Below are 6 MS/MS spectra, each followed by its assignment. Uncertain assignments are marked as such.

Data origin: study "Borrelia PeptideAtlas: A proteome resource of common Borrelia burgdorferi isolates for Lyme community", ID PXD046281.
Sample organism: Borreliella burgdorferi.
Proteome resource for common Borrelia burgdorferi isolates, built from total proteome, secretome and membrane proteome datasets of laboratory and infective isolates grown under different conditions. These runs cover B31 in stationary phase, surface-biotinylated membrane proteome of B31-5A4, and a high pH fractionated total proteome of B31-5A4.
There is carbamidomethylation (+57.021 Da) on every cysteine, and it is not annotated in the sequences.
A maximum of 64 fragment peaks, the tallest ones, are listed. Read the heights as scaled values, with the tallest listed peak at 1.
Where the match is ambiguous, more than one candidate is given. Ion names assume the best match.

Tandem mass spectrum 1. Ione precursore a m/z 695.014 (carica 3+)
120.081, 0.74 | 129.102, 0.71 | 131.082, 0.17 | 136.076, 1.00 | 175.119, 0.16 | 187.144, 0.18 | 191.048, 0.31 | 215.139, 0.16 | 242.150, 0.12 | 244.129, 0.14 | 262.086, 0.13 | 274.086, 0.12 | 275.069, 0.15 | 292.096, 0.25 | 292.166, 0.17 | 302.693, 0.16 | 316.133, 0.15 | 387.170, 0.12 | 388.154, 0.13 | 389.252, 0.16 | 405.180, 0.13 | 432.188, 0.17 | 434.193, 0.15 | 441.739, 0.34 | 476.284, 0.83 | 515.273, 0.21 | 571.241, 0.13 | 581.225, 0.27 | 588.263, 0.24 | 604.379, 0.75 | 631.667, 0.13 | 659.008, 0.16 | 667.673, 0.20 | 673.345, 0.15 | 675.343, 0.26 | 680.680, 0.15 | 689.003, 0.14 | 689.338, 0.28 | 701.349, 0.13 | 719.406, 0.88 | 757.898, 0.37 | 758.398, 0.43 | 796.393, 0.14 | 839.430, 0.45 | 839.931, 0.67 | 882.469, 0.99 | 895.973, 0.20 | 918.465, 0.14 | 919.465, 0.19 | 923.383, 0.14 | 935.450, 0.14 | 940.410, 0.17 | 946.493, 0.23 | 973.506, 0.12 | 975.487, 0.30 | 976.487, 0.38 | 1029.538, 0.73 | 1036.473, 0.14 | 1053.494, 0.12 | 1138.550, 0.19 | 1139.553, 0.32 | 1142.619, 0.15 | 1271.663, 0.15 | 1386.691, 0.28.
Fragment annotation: 175.119: y1; 389.252: y3; 476.284: y4; 604.379: y5; 302.693: y5 2+; 719.406: y6; 882.469: y7; 441.739: y7 2+; 1029.538: y8; 515.273: y8 2+; 1142.619: y9; 1271.663: y10; 1386.691: y11; 757.898: y12 2+; 839.430: y13 2+; 895.973: y14 2+; 946.493: y15 2+; 187.144: TL-CO internal; 215.139: TL internal; 244.129: KD internal; 292.166: YK internal; 120.081: immonium F; 136.076: immonium Y; 758.398: y12 2+ M+1; 839.931: y13 2+ M+1
Candidate: [Acetyl]-M[Oxidation]TLYKDELFYDKSITR as its M+2 isotope
Estimated probability: 0.99

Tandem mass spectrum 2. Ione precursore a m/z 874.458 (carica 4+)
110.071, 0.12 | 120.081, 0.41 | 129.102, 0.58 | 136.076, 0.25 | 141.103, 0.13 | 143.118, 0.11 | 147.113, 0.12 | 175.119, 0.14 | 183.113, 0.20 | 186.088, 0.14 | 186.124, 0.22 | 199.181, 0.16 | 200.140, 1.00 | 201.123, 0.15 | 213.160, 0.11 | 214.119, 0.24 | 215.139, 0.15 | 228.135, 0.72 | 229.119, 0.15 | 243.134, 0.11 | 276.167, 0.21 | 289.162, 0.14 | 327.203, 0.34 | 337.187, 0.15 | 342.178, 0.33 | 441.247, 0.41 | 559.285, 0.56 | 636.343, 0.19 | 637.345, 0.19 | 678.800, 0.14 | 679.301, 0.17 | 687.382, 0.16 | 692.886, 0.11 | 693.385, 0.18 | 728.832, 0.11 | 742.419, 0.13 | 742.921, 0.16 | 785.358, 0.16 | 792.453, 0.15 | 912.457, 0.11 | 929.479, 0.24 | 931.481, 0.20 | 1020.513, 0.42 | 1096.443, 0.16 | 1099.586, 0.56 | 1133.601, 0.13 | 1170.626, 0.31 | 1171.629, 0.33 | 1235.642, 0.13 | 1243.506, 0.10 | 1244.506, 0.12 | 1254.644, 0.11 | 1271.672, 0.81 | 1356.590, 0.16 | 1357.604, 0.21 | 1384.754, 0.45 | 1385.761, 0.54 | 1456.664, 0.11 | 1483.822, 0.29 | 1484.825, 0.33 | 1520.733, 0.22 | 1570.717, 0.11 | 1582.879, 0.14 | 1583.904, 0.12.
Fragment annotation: no ion series assigned
Candidate: no confident match

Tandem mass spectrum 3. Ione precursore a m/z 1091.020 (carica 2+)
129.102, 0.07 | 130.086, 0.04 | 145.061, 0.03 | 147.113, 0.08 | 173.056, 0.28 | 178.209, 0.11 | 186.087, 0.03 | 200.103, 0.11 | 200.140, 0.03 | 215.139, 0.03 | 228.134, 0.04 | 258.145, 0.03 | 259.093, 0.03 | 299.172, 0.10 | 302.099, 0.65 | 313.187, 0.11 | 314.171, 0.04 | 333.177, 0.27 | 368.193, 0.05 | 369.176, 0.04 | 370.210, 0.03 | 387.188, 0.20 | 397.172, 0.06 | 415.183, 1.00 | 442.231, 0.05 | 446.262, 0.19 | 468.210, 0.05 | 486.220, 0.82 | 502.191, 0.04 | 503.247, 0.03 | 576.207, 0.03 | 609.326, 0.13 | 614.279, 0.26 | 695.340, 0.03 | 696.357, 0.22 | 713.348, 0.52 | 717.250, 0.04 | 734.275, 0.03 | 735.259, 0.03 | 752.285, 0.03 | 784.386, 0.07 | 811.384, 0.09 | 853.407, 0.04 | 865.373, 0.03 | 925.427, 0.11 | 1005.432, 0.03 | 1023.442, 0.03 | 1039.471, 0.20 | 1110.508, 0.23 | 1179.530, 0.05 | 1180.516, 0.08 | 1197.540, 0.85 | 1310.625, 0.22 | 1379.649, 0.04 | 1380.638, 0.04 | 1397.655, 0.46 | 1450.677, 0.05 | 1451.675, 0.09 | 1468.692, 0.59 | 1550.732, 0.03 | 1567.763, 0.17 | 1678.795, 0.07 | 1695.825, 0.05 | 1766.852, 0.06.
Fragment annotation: 147.113: y1; 333.177: y3; 446.262: y4; 609.326: y5; 696.357: y6; 811.384: y7; 925.427: y8; 1039.471: y9; 1110.508: y10; 1197.540: y11; 1310.625: y12; 1397.655: y13; 1468.692: y14; 1567.763: y15; 129.102: y1-H2O; 130.086: y1-NH3; 258.145: y2-H2O; 1179.530: y11-H2O; 1180.516: y11-NH3; 1379.649: y13-H2O; 1380.638: y13-NH3; 1450.677: y14-H2O; 1451.675: y14-NH3; 1550.732: y15-NH3; 1678.795: y16-H2O; 186.087: AN internal; 314.171: EIA internal; 387.188: Q[Deamidated]VAS internal
Candidate: [Acetyl]-EEIAQ[Deamidated]VASISANNDSYIGEK
Estimated probability: 0.85
Other possibilities: [Acetyl]-EEIAQVASISANNDSYIGEK as its M+1 isotope 0.05
The extra dalton could be deamidation or an isotope peak.

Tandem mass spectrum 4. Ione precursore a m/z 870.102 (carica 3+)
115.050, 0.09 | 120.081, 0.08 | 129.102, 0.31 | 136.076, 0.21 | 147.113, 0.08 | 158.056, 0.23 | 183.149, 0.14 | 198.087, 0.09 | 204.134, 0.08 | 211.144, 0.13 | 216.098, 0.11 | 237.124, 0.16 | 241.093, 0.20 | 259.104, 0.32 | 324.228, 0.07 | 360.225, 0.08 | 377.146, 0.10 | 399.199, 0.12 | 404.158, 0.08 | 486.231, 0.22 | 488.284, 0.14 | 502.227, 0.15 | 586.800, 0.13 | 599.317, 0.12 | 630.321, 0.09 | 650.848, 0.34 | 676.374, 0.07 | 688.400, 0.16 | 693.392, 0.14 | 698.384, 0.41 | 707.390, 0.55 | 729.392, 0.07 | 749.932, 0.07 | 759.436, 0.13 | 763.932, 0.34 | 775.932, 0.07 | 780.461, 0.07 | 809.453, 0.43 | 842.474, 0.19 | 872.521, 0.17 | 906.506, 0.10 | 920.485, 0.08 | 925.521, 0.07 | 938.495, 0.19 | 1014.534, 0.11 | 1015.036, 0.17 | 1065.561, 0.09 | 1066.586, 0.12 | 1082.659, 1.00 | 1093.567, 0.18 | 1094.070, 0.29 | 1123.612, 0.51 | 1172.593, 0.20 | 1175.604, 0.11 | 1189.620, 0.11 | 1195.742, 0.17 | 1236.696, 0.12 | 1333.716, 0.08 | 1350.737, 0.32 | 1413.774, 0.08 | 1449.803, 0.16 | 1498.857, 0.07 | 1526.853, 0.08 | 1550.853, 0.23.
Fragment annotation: no ion series assigned
Candidate: unidentified

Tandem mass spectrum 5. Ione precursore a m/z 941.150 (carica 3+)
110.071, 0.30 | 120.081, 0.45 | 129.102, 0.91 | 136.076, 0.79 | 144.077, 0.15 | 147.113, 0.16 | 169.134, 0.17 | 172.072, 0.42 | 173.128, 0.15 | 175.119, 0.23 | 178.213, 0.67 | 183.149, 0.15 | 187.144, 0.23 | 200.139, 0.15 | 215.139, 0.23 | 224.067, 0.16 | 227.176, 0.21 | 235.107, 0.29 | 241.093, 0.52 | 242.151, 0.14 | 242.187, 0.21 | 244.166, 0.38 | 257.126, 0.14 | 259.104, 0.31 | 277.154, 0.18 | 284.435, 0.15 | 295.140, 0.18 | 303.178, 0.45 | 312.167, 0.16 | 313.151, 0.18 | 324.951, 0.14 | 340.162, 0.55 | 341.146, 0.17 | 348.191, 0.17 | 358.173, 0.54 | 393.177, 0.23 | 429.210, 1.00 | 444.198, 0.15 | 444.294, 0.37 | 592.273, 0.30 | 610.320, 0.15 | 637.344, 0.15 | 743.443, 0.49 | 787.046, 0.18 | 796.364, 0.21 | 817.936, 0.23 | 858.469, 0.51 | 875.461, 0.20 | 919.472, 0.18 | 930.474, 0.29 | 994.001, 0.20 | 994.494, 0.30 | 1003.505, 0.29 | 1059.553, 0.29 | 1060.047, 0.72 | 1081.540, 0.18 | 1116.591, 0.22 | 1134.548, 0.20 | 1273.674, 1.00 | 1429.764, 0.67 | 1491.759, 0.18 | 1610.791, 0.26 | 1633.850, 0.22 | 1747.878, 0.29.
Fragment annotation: no ion series assigned
Candidate: not identified

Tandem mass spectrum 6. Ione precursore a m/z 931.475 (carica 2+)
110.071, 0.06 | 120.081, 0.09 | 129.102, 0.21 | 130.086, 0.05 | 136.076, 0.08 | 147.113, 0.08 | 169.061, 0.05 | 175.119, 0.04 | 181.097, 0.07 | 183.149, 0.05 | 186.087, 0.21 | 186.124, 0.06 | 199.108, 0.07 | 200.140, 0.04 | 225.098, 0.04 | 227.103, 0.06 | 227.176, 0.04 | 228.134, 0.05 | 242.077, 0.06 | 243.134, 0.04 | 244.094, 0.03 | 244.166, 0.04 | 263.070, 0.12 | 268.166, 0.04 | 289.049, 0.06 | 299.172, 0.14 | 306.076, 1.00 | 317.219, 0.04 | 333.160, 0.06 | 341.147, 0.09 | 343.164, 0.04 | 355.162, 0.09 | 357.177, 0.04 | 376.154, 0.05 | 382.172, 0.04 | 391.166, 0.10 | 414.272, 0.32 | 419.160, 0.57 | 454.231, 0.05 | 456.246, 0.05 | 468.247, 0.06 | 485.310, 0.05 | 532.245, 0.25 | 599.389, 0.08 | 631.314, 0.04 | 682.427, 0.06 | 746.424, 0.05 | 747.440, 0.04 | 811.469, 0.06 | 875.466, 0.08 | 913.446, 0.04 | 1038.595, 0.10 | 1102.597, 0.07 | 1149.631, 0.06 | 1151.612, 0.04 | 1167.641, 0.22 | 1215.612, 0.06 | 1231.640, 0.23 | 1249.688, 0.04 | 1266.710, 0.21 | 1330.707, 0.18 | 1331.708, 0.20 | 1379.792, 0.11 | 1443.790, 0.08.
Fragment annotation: 147.113: y1; 317.219: y3; 414.272: y4; 599.389: y6; 746.424: y7; 875.466: y8; 1102.597: y10; 1231.640: y11; 1330.707: y12; 1443.790: y13; 129.102: y1-H2O; 130.086: y1-NH3; 682.427: y7-CH4SO; 811.469: y8-CH4SO; 1038.595: y10-CH4SO; 1167.641: y11-CH4SO; 1266.710: y12-CH4SO; 1379.792: y13-CH4SO; 747.440: y7 M+1; 1331.708: y12 M+1
Candidate: [Acetyl]-DM[Oxidation]LLVENIEM[Oxidation]GKPGLK as its M+1 isotope
Estimated probability: 0.99